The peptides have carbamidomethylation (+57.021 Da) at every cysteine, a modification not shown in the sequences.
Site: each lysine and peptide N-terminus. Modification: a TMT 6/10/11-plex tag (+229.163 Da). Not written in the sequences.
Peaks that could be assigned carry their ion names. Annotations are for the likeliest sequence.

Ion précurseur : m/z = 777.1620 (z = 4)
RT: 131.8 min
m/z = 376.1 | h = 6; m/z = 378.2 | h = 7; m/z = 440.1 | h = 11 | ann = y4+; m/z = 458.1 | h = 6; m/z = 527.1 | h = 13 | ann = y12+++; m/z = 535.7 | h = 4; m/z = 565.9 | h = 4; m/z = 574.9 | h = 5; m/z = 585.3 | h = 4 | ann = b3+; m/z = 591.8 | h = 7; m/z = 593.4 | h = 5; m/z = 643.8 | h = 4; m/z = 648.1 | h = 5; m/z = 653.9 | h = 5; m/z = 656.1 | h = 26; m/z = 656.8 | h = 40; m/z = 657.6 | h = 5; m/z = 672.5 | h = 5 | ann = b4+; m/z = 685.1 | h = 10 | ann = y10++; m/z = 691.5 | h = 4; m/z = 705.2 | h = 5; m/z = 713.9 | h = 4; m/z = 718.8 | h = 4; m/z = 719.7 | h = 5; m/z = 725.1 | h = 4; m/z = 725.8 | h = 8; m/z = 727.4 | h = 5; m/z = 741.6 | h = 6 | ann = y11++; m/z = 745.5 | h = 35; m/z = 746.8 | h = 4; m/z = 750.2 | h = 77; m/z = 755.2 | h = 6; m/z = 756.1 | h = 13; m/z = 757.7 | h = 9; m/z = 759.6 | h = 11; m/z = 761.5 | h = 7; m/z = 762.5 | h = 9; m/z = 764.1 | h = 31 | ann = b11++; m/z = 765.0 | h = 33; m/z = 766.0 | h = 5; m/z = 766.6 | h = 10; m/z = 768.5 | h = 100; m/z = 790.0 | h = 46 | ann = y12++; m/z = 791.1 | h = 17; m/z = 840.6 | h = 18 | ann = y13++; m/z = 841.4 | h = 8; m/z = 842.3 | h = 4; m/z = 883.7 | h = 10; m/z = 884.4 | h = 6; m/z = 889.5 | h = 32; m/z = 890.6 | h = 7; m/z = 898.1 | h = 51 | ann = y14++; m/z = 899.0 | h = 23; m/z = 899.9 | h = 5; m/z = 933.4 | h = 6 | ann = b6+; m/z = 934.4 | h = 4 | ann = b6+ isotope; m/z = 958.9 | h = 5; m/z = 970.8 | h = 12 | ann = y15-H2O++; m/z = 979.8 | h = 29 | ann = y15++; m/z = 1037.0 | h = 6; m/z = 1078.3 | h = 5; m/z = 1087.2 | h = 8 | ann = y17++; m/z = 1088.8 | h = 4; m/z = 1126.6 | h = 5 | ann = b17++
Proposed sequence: LNQSTCTNYDTPLWLNTGKPPAR
Estimated probability: 0.99
Mods: only the fixed ones | Formula: C131[13C]8H219N35[15N]2O41S | Calculated mass: 3104.6119 Da | Precursor mass error: +2.3 ppm | Explained intensity: 30% | Cleavages seen: 11 of 22 | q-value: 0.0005 | Observed mass: 3104.619 Da | Residues the ladder does not order: L1-Q3, T5-C6, T7-N8, W14-T17, G18-K19, P20-R23

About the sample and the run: Species listed for the study: Homo sapiens and Mus musculus. The sample: material: hippocampus; tmt channels: Ubqln2 knockout and wild type littermates mixed; method: TMT10-plex SPS-MS3, Orbitrap Fusion; fraction: 4. The digestion used trypsin. The technique used to fragment the peptides was CID. Fragment tolerance: 0.5 m/z.